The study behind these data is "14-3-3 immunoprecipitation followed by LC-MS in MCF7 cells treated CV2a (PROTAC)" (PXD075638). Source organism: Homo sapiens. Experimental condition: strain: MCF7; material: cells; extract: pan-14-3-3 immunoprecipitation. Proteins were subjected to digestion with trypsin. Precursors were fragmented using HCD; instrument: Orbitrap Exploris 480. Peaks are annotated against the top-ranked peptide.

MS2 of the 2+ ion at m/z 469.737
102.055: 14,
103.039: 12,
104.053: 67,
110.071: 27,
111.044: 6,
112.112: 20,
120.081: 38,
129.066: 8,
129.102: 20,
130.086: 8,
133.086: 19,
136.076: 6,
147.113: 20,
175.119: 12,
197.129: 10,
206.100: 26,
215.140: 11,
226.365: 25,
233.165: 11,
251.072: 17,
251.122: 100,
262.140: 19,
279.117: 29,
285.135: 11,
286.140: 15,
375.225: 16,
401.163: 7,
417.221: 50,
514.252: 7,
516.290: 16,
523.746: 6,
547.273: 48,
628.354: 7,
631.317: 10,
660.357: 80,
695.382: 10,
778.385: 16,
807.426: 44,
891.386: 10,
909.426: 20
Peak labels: 147.11 (y1), 262.14 (y2), 375.23 (y3), 547.27 (y5), 660.36 (y6), 807.43 (y7), 279.12 (b2), 129.10 (y1-H2O), 130.09 (y1-NH3), 251.12 (a2), 286.14 (internal-IGD), 104.05 (imm M), 120.08 (imm F)
Leading candidate: MFIGDLDK [99%]
PTMs: none
Calculated mass: 937.4579 Da
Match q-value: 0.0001
Neutral mass: 937.459 Da
Probably co-isolated: VNFHMFDVGGQR, 3+, precursor 469.56. Ions: 175.12 (y1), 417.22 (y4), 516.29 (y5), 631.32 (y6), 778.39 (y7), 891.39 (b7), 909.43 (y8)